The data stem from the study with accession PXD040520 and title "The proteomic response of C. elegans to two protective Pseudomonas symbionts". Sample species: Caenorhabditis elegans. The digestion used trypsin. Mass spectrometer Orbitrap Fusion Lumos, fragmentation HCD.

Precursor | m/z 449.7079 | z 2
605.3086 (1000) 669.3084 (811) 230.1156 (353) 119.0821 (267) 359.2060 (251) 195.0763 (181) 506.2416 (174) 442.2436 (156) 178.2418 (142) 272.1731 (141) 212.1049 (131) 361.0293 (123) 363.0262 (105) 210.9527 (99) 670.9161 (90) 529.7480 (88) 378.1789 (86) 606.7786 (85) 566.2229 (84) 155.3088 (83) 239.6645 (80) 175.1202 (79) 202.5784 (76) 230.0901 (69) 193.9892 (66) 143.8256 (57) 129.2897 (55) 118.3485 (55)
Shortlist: {"TQYM[Oxidation]SPR": "99%"}
PTMs: oxidation on M4 | Monoisotopic mass: 897.4015 Da | Precursor error: -0.2 ppm | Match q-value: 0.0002 | Precursor neutral mass: 897.401 Da | Order not shown by the fragments: T1-Q2
Annotated peaks: [(175.1202, "y1"), (212.1049, "b2-H2O"), (230.1156, "b2"), (272.1731, "y2"), (359.2060, "y3"), (442.2436, "y4-CH4SO"), (506.2416, "y4"), (605.3086, "y5-CH4SO"), (669.3084, "y5")]